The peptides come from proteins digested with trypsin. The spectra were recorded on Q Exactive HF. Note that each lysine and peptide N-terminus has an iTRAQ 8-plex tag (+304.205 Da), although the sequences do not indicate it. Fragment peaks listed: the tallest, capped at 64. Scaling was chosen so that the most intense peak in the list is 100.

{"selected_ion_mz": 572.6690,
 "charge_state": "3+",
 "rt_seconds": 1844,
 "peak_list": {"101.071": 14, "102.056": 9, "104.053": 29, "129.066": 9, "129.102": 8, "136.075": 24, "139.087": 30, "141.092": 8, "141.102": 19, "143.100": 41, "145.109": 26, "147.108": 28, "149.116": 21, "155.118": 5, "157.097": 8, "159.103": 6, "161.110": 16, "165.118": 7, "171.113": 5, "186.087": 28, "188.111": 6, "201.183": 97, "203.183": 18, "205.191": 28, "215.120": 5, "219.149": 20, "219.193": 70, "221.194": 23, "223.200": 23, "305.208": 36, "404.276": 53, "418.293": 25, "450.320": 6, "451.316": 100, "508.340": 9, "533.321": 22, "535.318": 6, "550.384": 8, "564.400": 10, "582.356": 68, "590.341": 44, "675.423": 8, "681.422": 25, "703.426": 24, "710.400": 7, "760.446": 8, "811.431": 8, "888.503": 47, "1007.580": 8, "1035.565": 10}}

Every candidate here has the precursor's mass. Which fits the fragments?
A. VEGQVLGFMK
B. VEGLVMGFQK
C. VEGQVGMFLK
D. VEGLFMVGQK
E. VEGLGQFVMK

E, that is, VEGLGQFVMK.

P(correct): 0.99
Ions assigned:
ion	m/z
y1	451.316
y2	582.356
b1	404.276
b6	888.503
b3	590.341
cleaved tag	305.208
immonium M	104.053
y3	681.422
b4	703.426
b2	533.321
immonium Q	101.071
b7	1035.565
immonium E	102.056
b5	760.446
a7	1007.580